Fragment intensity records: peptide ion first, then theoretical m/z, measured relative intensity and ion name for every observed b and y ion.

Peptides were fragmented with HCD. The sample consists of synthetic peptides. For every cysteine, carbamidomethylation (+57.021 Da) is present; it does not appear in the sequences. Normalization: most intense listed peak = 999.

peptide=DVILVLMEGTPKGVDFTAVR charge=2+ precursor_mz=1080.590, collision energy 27
[175.119, 145] "y1"
[215.103, 193] "b2"
[328.187, 656] "b3"
[441.271, 904] "b4"
[540.339, 830] "b5"
[593.341, 498] "y5"
[653.423, 501] "b6"
[754.382, 140] "y14(2+)"
[810.924, 171] "y15(2+)"
[860.459, 162] "y16(2+)"
[864.457, 219] "y8"
[913.506, 211] "b8"
[1071.575, 689] "b10"
[1089.605, 999] "y10"
[1190.653, 155] "y11"
[1247.674, 591] "y12"
[1376.717, 270] "y13"
[1507.757, 328] "y14"
[1567.840, 147] "b15"
[1620.841, 348] "y15"

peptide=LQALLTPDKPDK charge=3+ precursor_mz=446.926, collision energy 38
[147.113, 357] "y1"
[242.150, 367] "b2"
[262.140, 166] "y2"
[313.187, 507] "b3"
[350.187, 306] "y6(2+)"
[359.193, 999] "y3"
[400.711, 95] "y7(2+)"
[426.271, 97] "b4"
[487.287, 458] "y4"
[549.314, 25] "y10(2+)"
[602.314, 163] "y5"
[699.367, 840] "y6"
[800.415, 281] "y7"
[913.499, 140] "y8"
[1026.583, 43] "y9"

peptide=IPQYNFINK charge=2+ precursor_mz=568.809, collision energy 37
[147.113, 357] "y1"
[211.144, 161] "b2"
[261.156, 999] "y2"
[261.158, 999] "y4(2+)"
[339.203, 77] "b3"
[374.240, 294] "y3"
[512.267, 847] "y8(2+)"
[521.308, 272] "y4"
[616.309, 44] "b5"
[635.351, 253] "y5"
[763.377, 225] "b6"
[798.414, 963] "y6"
[926.473, 454] "y7"
[1023.526, 243] "y8"

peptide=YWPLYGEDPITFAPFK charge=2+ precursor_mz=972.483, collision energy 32
[147.113, 94] "y1"
[294.181, 182] "y2"
[350.150, 634] "b2"
[391.234, 913] "y3"
[447.203, 110] "b3"
[462.271, 381] "y4"
[560.287, 196] "b4"
[609.340, 184] "y5"
[710.387, 297] "y6"
[723.350, 48] "b5"
[797.911, 323] "y14(2+)"
[823.471, 43] "y7"
[890.951, 38] "y15(2+)"
[920.524, 999] "y8"
[1035.551, 281] "y9"
[1164.594, 108] "y10"
[1221.615, 739] "y11"
[1384.678, 740] "y12"
[1497.762, 162] "y13"
[1594.815, 383] "y14"

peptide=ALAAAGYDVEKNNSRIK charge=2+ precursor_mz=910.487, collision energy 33
[147.113, 41] "y1"
[185.128, 683] "b2"
[256.166, 999] "b3"
[260.197, 30] "y2"
[327.203, 504] "b4"
[398.240, 92] "b5"
[416.298, 45] "y3"
[455.261, 111] "b6"
[503.330, 87] "y4"
[544.315, 62] "y9(2+)"
[601.828, 92] "y10(2+)"
[617.373, 114] "y5"
[711.870, 262] "y12(2+)"
[731.416, 400] "y6"
[733.352, 40] "b8"
[747.389, 297] "y13(2+)"
[780.892, 66] "b15(2+)"
[782.908, 284] "y14(2+)"
[818.426, 383] "y15(2+)"
[859.511, 384] "y7"
[874.968, 93] "y16(2+)"
[988.553, 390] "y8"
[1087.622, 385] "y9"
[1202.649, 371] "y10"
[1365.712, 218] "y11"
[1422.734, 558] "y12"
[1493.771, 346] "y13"
[1564.808, 144] "y14"
[1635.845, 71] "y15"

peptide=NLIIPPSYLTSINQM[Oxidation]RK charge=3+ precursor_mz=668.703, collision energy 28
[147.113, 2] "y1"
[228.134, 167] "b2"
[341.218, 220] "b3"
[454.302, 21] "b4"
[635.335, 4] "y10(2+)"
[678.851, 3] "y11(2+)"
[692.351, 5] "y5"
[727.377, 53] "y12(2+)"
[775.903, 999] "y13(2+)"
[805.435, 4] "y6"
[832.445, 271] "y14(2+)"
[888.987, 99] "y15(2+)"
[892.467, 9] "y7"
[993.515, 12] "y8"
[1106.599, 10] "y9"
[1269.662, 3] "y10"
[1453.747, 22] "y12"
[1550.800, 7] "y13"

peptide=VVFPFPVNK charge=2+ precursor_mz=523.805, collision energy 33
[147.113, 28] "y1"
[199.144, 643] "b2"
[229.142, 7] "y4(2+)"
[261.156, 176] "y2"
[302.676, 31] "y5(2+)"
[346.213, 38] "b3"
[351.203, 500] "y6(2+)"
[360.224, 26] "y3"
[424.737, 247] "y7(2+)"
[457.277, 999] "y4"
[604.345, 301] "y5"
[701.398, 752] "y6"
[848.466, 493] "y7"
[947.535, 31] "y8"

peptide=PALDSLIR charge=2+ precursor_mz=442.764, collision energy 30
[169.097, 544] "b2"
[175.119, 110] "y1"
[282.181, 53] "b3"
[288.203, 20] "y2"
[397.208, 63] "b4"
[401.287, 30] "y3"
[484.240, 7] "b5"
[488.319, 392] "y4"
[597.324, 7] "b6"
[603.346, 445] "y5"
[716.430, 923] "y6"
[787.467, 999] "y7"

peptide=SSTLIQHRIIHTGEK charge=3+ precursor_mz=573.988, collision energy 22
[147.113, 61] "y1"
[175.071, 182] "b2"
[276.119, 38] "b3"
[389.203, 110] "b4"
[434.225, 39] "y4"
[462.257, 58] "b8(2+)"
[518.799, 44] "b9(2+)"
[545.809, 132] "y9(2+)"
[609.839, 283] "y10(2+)"
[643.870, 56] "b11(2+)"
[666.381, 764] "y11(2+)"
[684.367, 36] "y6"
[722.923, 613] "y12(2+)"
[773.447, 999] "y13(2+)"
[787.426, 176] "b14(2+)"
[816.963, 51] "y14(2+)"